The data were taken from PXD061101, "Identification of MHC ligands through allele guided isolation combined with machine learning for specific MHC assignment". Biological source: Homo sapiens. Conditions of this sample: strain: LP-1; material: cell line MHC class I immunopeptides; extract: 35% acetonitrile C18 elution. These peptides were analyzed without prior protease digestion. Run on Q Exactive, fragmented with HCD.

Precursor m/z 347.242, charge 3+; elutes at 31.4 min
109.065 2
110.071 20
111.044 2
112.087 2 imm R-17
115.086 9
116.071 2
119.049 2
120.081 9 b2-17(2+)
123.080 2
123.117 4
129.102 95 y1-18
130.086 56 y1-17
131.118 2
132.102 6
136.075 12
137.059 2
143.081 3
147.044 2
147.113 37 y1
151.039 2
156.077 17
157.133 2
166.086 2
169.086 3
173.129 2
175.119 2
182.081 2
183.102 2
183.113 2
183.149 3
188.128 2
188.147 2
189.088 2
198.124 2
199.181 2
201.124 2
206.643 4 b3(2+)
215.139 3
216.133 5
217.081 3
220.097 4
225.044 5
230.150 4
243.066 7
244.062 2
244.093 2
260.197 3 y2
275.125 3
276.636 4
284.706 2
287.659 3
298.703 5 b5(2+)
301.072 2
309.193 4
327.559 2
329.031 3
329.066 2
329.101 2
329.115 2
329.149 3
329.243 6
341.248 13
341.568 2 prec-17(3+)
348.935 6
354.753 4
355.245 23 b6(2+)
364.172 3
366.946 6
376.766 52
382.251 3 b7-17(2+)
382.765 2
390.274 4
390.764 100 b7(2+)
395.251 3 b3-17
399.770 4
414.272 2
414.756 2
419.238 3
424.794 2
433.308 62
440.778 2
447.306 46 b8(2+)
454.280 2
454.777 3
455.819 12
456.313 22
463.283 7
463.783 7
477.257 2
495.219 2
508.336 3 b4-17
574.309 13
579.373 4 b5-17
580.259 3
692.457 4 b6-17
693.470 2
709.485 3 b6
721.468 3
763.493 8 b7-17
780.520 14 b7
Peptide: RVRIALALK [near certain]
Mods: none
Calculated mass: 1038.7026 Da
Cleavages seen: 5 of 8
Organism: Homo sapiens
Order not shown by the fragments: R1-R3, I4-A5